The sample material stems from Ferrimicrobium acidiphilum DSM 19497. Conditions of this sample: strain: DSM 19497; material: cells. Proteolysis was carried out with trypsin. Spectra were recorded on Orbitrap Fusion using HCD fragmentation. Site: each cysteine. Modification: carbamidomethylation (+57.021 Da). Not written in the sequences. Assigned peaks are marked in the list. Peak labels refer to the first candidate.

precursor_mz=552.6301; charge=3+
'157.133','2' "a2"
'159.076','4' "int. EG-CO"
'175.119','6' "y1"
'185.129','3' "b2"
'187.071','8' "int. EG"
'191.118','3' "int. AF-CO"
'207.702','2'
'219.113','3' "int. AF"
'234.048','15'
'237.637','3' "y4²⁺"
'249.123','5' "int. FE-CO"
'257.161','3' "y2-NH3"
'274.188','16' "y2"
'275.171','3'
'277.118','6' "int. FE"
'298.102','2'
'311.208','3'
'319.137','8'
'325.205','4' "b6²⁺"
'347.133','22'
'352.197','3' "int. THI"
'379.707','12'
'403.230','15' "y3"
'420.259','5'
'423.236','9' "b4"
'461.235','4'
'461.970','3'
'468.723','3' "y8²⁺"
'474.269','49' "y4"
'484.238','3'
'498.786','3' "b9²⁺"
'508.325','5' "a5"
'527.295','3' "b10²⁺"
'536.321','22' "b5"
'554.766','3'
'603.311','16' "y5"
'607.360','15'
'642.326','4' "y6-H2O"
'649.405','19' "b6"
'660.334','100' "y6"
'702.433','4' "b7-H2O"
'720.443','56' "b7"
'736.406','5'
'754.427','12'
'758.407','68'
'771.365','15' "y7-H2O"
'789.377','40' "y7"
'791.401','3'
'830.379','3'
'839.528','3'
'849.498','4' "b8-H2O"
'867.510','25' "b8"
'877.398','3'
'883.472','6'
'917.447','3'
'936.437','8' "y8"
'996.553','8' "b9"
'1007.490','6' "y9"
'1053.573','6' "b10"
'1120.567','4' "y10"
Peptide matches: {"IATHILAFEGEAEVR": "99%"}
Mods: none
Theoretical neutral mass: 1654.8679 Da
Mass error: +0.4 ppm
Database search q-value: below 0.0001
Source protein: Energy-dependent translational throttle protein EttA (ettA, A0A0D8FU70)
Residues: 520-534
Species: Ferrimicrobium acidiphilum